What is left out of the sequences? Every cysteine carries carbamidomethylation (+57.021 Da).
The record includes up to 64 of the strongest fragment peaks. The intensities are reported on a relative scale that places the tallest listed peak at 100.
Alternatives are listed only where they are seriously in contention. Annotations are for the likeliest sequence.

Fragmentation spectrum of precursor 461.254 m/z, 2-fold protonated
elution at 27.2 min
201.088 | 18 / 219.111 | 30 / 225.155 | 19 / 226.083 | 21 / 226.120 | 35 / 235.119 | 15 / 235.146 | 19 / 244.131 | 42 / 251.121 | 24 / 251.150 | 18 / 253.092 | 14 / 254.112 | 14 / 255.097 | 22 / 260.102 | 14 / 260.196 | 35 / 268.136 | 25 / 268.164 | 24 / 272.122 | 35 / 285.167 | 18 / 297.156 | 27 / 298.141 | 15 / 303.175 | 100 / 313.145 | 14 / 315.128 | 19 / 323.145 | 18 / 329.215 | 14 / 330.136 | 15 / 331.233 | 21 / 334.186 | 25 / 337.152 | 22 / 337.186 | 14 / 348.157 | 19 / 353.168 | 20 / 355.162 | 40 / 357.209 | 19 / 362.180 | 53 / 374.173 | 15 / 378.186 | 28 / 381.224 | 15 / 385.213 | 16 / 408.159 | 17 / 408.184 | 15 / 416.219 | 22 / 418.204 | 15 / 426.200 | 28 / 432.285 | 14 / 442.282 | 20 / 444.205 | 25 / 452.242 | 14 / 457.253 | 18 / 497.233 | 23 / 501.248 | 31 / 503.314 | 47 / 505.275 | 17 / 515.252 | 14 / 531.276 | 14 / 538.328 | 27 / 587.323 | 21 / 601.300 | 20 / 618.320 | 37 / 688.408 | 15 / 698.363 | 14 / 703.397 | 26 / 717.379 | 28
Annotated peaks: 260.20 = y2 +LK, 331.23 = y3 +A, 432.29 = y4 +T, 503.31 = y5 +A, 703.40 = y7 +EA, 219.11 = b2 +FA, 348.16 = b3 +E, 452.24 = precursor-H2O 2+
Leading candidate: FAEAATALK
Conf.: very likely, 90%
Bonds covered: 6 of 8; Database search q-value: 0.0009; Stretches of unproven order: F1-A2, L8-K9

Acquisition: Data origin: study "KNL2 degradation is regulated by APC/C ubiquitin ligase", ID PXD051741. In terms of species, the sample is from Arabidopsis thaliana. Sample conditions: extract: IgG bead affinity purification, in-gel tryptic digest. The protease used was trypsin. The peptides were measured on maXis.